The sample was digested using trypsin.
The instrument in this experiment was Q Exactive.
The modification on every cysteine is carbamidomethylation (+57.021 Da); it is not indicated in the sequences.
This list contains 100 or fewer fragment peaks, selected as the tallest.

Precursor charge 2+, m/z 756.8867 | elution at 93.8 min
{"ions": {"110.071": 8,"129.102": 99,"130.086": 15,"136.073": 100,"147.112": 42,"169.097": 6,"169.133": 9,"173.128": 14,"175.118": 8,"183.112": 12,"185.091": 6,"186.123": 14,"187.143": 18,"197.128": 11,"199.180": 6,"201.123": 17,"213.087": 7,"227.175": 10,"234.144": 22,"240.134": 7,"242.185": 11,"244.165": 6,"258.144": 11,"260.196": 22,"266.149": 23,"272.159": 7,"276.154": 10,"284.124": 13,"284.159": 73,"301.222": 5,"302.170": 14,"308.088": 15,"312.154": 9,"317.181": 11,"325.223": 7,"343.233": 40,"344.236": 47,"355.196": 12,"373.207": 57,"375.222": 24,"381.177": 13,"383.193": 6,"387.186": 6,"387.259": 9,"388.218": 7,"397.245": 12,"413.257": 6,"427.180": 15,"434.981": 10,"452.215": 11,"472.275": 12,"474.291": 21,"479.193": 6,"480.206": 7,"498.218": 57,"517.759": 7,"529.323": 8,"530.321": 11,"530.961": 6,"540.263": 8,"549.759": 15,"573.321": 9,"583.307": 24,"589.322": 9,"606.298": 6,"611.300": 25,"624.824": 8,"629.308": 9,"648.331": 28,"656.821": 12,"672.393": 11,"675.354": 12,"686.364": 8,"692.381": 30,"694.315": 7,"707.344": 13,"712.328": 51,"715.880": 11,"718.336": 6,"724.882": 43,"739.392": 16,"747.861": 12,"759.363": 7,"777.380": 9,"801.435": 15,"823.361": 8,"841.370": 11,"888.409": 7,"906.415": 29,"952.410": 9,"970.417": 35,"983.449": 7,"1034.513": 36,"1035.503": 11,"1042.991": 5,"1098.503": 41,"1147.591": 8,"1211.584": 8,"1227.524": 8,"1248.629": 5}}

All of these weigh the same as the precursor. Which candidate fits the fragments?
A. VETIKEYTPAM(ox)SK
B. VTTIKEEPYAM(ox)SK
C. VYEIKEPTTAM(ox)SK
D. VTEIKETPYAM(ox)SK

The answer is B. Count of matched b and y ions: 5 for A, 17 for B, 5 for C and 9 for D.

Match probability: 0.99
Matched peaks:
ion	m/z
y1	147.112
y2	234.144
y3	381.177
y4	452.215
y6	712.328
y7	841.370
y8	970.417
y9	1098.503
y9++	549.759
y10	1211.584
y10++	606.298
y11++	656.821
y12++	707.344
b2	201.123
b3	302.170
b6	672.393
b7	801.435
y1-H2O	129.102
y1-NH3	130.086
y3-CH4SO	317.181
y4-CH4SO	388.218
y6-CH4SO	648.331
y6-H2O	694.315
y7-H2O	823.361
y8-CH4SO	906.415
y8-H2O	952.410
y9-CH4SO	1034.513
y9-CH4SO++	517.759
y10-CH4SO	1147.591
y11-CH4SO++	624.824
b2-H2O	183.112
b3-H2O	284.159
b4-H2O	397.245
a2	173.128
parent-CH4SO++	724.882
parent-H2O++	747.861
internal TIK-H2O	325.223
internal TIK	343.233
internal KEE	387.186
internal TIKE	472.275
internal PYAM(ox)	479.193
Imm-Y	136.073